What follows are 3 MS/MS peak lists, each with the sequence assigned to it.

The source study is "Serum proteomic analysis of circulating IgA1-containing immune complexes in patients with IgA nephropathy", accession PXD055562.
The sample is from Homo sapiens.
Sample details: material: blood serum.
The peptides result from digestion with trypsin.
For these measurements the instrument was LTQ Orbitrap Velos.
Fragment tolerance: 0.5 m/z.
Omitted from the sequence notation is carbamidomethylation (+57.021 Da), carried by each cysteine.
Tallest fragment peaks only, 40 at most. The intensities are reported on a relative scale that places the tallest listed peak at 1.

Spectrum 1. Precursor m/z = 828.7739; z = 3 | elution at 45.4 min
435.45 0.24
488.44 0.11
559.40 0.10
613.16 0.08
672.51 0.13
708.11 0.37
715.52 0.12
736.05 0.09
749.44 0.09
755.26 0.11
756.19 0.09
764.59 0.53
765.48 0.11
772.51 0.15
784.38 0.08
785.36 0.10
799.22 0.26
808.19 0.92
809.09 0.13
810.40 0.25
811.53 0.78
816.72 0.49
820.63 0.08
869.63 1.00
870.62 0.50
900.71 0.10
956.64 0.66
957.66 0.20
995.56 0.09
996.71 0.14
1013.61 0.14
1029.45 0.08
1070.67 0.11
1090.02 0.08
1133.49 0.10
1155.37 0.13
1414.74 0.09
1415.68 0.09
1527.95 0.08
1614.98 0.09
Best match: VTASDPLDTLGSEGALSPGGVASLLR selected as M+1 - probable
Formula: C106H179N29O39
Matched peaks: y9 = 869.63 | b17^2+ = 808.19 | y10 = 956.64 | b16^2+ = 764.59 | y9 13C = 870.62 | b15^2+ = 708.11 | b17-H2O^2+ = 799.22 | y9^2+ = 435.45 | y10 13C = 957.66 | y8 = 772.51 | b10 = 1013.61 | y21-H2O^2+ = 996.71 | b25^2+ = 1155.37 | b14^2+ = 672.51 | y7 = 715.52 | y4 = 488.44 | b11 = 1070.67 | y19^2+ = 900.71 | y5 = 559.40 | b15 = 1414.74 | b10-H2O = 995.56 | y16^2+ = 736.05 | b15 13C = 1415.68 | b17 = 1614.98 | b16 = 1527.95 | y17-NH3^2+ = 784.38

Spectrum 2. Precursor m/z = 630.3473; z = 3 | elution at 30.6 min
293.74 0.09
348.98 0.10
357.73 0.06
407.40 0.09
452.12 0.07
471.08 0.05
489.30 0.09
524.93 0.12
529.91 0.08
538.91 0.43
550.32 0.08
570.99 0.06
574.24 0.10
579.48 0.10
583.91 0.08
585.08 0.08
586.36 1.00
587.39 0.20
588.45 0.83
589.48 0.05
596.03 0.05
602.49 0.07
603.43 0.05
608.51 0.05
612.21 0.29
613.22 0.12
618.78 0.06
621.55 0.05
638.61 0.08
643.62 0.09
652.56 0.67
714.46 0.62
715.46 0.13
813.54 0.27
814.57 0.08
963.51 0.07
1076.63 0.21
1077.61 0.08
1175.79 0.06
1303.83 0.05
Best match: RNSLDQVVLEVM[+15.9949]DKVK - probable
Formula: C80H141N23O27S; Species: Homo sapiens
Matched peaks: b5 = 586.36 | y10^2+ = 588.45 | y11^2+ = 652.56 | b6 = 714.46 | y9^2+ = 538.91 | b7 = 813.54 | y9 = 1076.63 | b5 13C = 587.39 | b6 13C = 715.46 | y10-H2O^2+ = 579.48 | b6-H2O^2+ = 348.98 | b5^2+ = 293.74 | b7^2+ = 407.40 | y4 or y8^2+ = 489.30 | y11-H2O^2+ = 643.62 | y9-H2O^2+ = 529.91 | b7 13C = 814.57 | y9 13C = 1077.61 | y10 = 1175.79 | b6^2+ = 357.73 | y11 = 1303.83

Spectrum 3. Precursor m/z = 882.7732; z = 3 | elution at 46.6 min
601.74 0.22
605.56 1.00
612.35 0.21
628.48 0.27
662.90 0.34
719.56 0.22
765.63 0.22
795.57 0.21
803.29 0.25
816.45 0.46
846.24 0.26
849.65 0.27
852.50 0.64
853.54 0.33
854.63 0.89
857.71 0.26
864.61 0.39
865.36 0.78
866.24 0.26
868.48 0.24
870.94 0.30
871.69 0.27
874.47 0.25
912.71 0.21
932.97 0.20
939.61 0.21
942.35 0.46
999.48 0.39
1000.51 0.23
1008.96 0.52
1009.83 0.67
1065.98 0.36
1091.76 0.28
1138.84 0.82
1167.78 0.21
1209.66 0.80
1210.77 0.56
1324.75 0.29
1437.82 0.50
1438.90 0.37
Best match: [-17.0265]-QAPGQGLEWM[+15.9949]GGIIPIFGTANYAQK - probable
Formula: C121H180N30O35S
Matched peaks: y11 = 1209.66 | y8 = 852.50 | y11 13C = 1210.77 | b14 = 1437.82 | y17^2+ = 942.35 | y9 = 999.48 | b14 13C = 1438.90 | b13^2+ = 662.90 | y8 13C = 853.54 | b13 = 1324.75 | y20^2+ = 1091.76 | y9 13C = 1000.51 | b14^2+ = 719.56 | y7 = 795.57